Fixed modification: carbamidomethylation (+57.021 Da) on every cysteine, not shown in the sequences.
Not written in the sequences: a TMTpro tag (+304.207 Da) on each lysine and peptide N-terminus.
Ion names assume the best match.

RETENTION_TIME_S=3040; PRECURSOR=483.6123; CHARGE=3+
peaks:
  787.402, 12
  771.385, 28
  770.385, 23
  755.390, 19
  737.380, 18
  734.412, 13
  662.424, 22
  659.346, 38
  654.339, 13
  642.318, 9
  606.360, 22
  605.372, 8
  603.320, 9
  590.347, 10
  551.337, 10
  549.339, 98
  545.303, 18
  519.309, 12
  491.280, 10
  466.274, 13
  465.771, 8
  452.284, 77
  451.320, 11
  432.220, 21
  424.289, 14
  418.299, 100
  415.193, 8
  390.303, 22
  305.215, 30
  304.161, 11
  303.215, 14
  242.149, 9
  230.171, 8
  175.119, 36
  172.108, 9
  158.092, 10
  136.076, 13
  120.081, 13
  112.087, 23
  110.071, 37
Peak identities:
175.119	y1 +R
304.161	y2 +E
432.220	y3 +Q
545.303	y4 +L
659.346	y5 +N
787.402	y6 +Q
418.299	b1 +I
549.339	b2 +M
662.424	b3 +L
158.092	y1-NH3
415.193	y3-NH3
642.318	y5-NH3
770.385	y6-NH3
390.303	a1
242.149	int. LQ
112.087	immonium R-NH3
305.215	cleaved tag
Shortlist: {"IMLQNLQER": "firm"}
PTMs: only the fixed ones
Share of listed intensity explained: 56%
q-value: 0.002
Protein match: MAP7 domain-containing protein 3 (MAP7D3, Q8IWC1)
Position in protein: 700-708
Precursor neutral mass: 1447.815 Da

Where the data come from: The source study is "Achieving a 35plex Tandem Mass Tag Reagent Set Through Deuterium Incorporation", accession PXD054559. The sample was sourced from Homo sapiens. Sample conditions: material: cells. The proteins were cleaved with trypsin. Fragmented by HCD.